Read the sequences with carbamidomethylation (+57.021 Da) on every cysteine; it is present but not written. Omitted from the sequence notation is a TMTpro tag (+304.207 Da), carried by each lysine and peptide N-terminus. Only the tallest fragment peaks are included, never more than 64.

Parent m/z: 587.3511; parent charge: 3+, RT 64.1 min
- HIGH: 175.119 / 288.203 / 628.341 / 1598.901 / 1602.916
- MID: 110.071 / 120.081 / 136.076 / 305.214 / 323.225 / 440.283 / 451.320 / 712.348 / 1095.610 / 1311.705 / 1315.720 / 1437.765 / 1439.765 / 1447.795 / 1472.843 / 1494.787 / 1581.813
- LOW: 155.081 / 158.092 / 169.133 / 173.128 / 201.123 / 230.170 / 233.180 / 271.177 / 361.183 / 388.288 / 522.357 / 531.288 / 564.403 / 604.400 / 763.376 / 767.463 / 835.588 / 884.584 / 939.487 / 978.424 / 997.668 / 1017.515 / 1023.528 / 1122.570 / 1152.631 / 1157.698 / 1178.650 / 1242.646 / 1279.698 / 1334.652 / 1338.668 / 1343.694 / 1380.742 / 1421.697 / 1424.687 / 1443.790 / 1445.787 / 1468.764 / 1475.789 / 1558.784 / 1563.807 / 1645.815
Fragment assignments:
y1 175.119
y2 288.203
y6 763.376
y8 1023.528
b2 884.584
b3 997.668
b4 1157.698
b7 1472.843
y1-NH3 158.092
y2-NH3 271.177
imm. F 120.081
cleaved tag 305.214
Candidates:
1. KFICISDLR | very strong, 99%
Modifications: only the fixed ones
Molecular formula: C67[13C]14H136N16[15N]4O20S
Monoisotopic mass: 1759.0312 Da
Explained intensity: 24%
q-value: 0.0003
Source protein: Pre-mRNA-processing-splicing factor 8 (Prpf8, G3V6H2)
Residues: 2113-2121
Protein's organism: Rattus norvegicus
Precursor neutral mass: 1759.031 Da

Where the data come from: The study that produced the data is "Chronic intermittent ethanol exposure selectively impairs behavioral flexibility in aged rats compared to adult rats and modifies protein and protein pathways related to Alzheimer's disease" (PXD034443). Sample origin: Rattus norvegicus. Recorded for this sample: material: hippocampus; time: aged (70 weeks old at start); tmt mix: ethanol gavage and water gavage rats; fraction: 20. Proteolysis: trypsin. MS instrument: Q Exactive HF.